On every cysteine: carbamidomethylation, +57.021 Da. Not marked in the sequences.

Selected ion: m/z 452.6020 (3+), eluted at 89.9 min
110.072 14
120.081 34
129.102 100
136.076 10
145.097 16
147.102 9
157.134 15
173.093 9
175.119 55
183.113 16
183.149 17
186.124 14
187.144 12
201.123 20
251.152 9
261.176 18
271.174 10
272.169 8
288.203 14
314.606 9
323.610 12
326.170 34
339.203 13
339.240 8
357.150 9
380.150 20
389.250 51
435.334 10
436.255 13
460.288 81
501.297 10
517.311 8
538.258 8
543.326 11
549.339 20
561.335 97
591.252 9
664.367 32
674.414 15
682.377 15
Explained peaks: 175.119 y1 +R, 288.203 y2 +L, 389.250 y3 +T, 460.288 y4 +A, 561.335 y5 +T, 674.414 y6 +I, 682.377 b6, 271.174 y2-NH3, 186.124 y3-H2O++, 543.326 y5-H2O, 272.169 y5-H2O++, 339.203 b3-H2O, 436.255 b4-H2O, 549.339 b5-H2O, 664.367 b6-H2O, 201.123 a2, 145.097 TA-CO internal, 173.093 TA internal, 326.170 PID internal, 339.240 KPI internal
Potential peptides:
- EVKPIDITATLR | 99%
Explained intensity: 61% | Backbone bonds with an ion: 6 of 11 | From protein: Intraflagellar transport protein 27 (IFT27, A8HN58) | Protein positions: 5-16 | Organism: Chlamydomonas reinhardtii | Neutral mass: 1354.784 Da

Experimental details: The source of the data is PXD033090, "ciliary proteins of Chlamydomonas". Sample: Chlamydomonas reinhardtii. The sample: strain: 21gr (CC-1690, mt+); genotype: wild type; material: cilia. The proteins had been digested by trypsin. The fragmentation method was HCD, and the measurements were made on Q Exactive HF.